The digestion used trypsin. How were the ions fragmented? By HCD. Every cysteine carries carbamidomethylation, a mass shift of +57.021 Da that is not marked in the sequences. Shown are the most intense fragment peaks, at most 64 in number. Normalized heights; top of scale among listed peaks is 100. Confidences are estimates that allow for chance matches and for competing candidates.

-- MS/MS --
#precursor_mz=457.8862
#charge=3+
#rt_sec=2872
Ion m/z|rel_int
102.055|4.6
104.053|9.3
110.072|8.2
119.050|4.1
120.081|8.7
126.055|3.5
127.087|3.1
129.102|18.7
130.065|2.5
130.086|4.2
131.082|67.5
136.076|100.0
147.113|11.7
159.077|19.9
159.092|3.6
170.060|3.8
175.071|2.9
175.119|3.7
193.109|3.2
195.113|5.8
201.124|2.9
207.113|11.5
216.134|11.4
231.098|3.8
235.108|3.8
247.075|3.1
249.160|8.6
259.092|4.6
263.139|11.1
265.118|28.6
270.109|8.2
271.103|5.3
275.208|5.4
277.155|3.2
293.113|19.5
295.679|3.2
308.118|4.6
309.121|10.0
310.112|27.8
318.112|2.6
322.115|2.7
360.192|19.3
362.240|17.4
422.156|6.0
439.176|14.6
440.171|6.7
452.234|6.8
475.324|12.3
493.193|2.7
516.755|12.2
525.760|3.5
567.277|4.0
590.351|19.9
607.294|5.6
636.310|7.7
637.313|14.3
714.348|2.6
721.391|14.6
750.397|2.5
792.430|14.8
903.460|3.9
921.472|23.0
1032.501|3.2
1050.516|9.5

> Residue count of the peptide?
Residue count: 12.

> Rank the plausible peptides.
SAYQ[Deamidated]EAMDISKK [high]

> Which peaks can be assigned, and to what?
imm(E) (102.055), imm(M) (104.053), y1-H2O (129.102), y1-NH3 (130.086), a2 (131.082), imm(Y) (136.076), y1 (147.113), b2 (159.077), internal IS (201.124), internal AY-CO (207.113), internal SK (216.134), internal Q[Deamidated]E-CO (231.098), internal AY (235.108), internal MD (247.075), internal Q[Deamidated]E (259.092), internal YQ[Deamidated]-CO (265.118), y2 (275.208), internal YQ[Deamidated] (293.113), y5++ (295.679), internal AMD (318.112), y3 (362.240), internal YQ[Deamidated]E (422.156), y8-H2O++ (452.234), y4 (475.324), internal AYQ[Deamidated]E (493.193), y9-H2O++ (516.755), y9++ (525.760), y5 (590.351), y10++ (607.294), y6 (721.391), y7 (792.430), y8-H2O (903.460), y8 (921.472), y9-H2O (1032.501), y9 (1050.516)